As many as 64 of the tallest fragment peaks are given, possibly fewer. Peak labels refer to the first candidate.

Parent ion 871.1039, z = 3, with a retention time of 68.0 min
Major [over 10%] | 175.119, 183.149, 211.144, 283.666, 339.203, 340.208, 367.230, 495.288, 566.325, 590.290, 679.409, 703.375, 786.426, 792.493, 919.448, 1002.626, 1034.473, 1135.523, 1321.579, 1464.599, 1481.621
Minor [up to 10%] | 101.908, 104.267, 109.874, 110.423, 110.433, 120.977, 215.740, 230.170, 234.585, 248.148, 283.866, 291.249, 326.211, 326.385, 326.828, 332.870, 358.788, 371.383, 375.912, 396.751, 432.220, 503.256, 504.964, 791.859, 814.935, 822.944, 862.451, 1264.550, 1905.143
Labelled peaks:
y1 175.119
y3 432.220
y4 503.256
y5 590.290
y6 703.375
y8 919.448
y9 1034.473
y10 1135.523
y12 1321.579
y13 1481.621
b1 367.230
b2 495.288
b2 2+ 248.148
b3 566.325
b3 2+ 283.666
b4 679.409
b4 2+ 340.208
b5 792.493
b5 2+ 396.751
b7 1002.626
y13-NH3 1464.599
int. LP-CO 183.149
int. LP 211.144
int. PLQ 339.203
whole tag 230.170
ID: (+229.16)-HQALLPLQC(+57.02)GETDSELSAQER, 99%
PTMs: a TMT 6/10/11-plex tag on the N-terminus and carbamidomethylation on C9 | Chemical formula: C106[13C]4H180N31[15N]O39S | Calculated mass: 2610.2911 Da | Mass error: -0.5 ppm | Explained intensity: 76% | Backbone bonds with an ion: 16 of 20 | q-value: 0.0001 | Precursor neutral mass: 2610.290 Da | Order taken from the database: P6-L7, G10-E11, S14-E15, Q19-E20

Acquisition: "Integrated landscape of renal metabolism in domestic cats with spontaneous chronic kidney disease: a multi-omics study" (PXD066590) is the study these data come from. Sample source (organism): Felis catus. Recorded for this sample: material: kidney medulla. Proteins were proteolysed with trypsin. MS instrument: Orbitrap Fusion Lumos.